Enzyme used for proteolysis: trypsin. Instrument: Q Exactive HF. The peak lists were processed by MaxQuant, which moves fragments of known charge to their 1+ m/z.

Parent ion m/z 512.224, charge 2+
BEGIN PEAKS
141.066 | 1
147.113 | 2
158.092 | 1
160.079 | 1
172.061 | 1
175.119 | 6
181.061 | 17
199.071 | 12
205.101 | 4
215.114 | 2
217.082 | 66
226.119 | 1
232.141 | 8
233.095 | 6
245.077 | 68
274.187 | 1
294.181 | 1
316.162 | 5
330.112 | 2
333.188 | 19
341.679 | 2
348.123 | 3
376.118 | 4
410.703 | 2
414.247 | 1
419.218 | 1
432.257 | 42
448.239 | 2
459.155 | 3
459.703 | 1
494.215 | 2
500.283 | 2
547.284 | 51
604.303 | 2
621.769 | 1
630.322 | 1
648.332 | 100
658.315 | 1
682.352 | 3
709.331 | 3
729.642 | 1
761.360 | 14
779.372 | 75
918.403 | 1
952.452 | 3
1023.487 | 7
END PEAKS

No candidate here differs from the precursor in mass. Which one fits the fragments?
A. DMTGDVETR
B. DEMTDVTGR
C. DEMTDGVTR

Choice B (DEMTDVTGR).

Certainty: secure
Matched peaks: 158.092 (y1-NH3), 175.119 (y1), 205.101 (MT-CO internal), 215.114 (y2-NH3), 217.082 (a2), 232.141 (y2), 233.095 (MT internal), 245.077 (b2), 316.162 (y3-NH3), 333.188 (y3), 348.123 (a3), 376.118 (b3), 414.247 (y4-H2O), 432.257 (y4), 459.155 (b4-H2O), 547.284 (y5), 630.322 (y6-H2O), 648.332 (y6), 761.360 (y7-H2O), 779.372 (y7)